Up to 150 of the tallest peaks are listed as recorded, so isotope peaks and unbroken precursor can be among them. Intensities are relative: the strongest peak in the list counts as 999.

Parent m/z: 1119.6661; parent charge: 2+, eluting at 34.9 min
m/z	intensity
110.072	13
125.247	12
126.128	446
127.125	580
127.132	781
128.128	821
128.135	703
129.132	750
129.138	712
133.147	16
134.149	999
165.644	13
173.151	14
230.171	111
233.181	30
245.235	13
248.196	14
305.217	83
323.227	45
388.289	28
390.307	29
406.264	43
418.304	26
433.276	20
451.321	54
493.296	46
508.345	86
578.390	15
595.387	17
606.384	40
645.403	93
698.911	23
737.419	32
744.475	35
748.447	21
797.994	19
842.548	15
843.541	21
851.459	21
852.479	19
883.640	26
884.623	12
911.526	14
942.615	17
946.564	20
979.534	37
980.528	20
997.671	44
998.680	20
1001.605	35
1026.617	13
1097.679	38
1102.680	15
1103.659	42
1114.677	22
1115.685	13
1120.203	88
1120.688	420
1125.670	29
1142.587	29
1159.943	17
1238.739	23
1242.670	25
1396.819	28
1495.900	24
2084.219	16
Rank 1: [TMTpro]-TSLMNQYVNK[TMTpro]K[TMTpro] (prob. 0.99)
Chemical formula: C81[13C]21H171N19[15N]6O27S
Precursor error: +6.8 ppm
Matched intensity: 79%
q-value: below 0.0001
From protein: Ras-related protein Rab-7a (Rab7a, P51150)
Location: 22-32
Organism: Mus musculus
Observed mass: 2237.318 Da
Residues whose order the peaks leave open: none
Explained peaks: 126.13: reporter ion, 127.13: reporter ion, 127.13: reporter ion, 128.13: reporter ion, 128.14: reporter ion, 129.13: reporter ion, 129.14: reporter ion, 133.15: reporter ion, 134.15: reporter ion, 305.22: tag ion, 406.26: b1, 451.32: y1, 493.30: b2, 578.39: a3, 606.38: b3, 737.42: b4, 851.46: b5, 883.64: y2, 979.53: b6, 997.67: y3, 998.68: y3 iso1, 1142.59: b7

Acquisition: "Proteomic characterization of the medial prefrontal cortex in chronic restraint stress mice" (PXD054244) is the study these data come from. Sample from Mus musculus. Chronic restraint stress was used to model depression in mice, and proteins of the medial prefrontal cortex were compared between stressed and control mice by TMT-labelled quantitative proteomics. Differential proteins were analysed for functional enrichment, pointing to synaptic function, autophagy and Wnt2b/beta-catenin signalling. Sample conditions: material: medial prefrontal cortex. The digestion used trypsin. The instrument in this experiment was Orbitrap Fusion Lumos.